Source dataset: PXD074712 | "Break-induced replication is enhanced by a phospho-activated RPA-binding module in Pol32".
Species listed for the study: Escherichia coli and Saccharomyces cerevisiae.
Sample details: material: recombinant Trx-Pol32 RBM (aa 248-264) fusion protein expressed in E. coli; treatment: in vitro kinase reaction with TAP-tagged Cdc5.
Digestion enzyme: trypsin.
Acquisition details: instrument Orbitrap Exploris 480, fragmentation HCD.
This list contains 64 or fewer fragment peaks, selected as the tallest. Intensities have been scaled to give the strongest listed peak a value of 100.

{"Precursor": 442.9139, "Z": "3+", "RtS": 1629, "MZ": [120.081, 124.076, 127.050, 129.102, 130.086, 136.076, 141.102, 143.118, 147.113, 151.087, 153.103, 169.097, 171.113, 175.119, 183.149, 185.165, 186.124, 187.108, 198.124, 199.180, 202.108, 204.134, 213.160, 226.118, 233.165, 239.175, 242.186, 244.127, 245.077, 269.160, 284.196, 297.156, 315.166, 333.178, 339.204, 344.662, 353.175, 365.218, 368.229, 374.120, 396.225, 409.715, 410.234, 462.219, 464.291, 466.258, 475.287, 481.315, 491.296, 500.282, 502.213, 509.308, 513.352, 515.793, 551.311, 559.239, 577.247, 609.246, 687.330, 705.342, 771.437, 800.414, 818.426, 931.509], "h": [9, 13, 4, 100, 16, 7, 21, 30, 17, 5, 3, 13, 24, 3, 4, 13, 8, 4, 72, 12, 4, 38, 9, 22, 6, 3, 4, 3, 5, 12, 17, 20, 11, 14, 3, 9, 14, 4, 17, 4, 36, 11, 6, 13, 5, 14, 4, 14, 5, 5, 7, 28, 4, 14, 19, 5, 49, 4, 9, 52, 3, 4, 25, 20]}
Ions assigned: {"127.050": "b2", "129.102": "y1-H2O", "130.086": "y1-NH3", "141.102": "int(S[Dehydrated]V-CO)", "143.118": "int(VA-CO)", "147.113": "y1", "151.087": "int(S[Dehydrated]V-H2O)", "169.097": "int(S[Dehydrated]V)", "171.113": "int(VA)", "185.165": "int(VL-CO)", "186.124": "y2-H2O", "187.108": "y2-NH3", "198.124": "a3", "204.134": "y2", "213.160": "int(VL)", "226.118": "b3", "242.186": "int(IK)", "244.127": "int(KD)", "245.077": "int(DE)", "269.160": "a4", "284.196": "int(AVL)", "297.156": "b4", "315.166": "y3-H2O", "333.178": "y3", "339.204": "int(S[Dehydrated]VAV)", "344.662": "y6-NH3++", "353.175": "y6++", "368.229": "a5", "374.120": "int(DEE)", "396.225": "b5", "409.715": "y7++", "462.219": "y4", "466.258": "y8++", "481.315": "a6", "491.296": "b6-H2O", "502.213": "int(KDEE)", "509.308": "b6", "515.793": "y9++", "551.311": "y10++", "559.239": "y5-H2O", "577.247": "y5", "687.330": "y6-H2O", "705.342": "y6", "800.414": "y7-H2O", "818.426": "y7", "931.509": "y8"}
Suggested sequence: GS[Dehydrated]VAVLIKDEEGK 0.85; else anything else 0.15
Formula: C58H99N15O20 | Mass error: +0.6 ppm | Share of listed intensity explained: 90% | Backbone bonds with an ion: 11 of 12 | Protein's organism: Escherichia coli | Precursor neutral mass: 1325.720 Da | Stretches of unproven order: G1-S2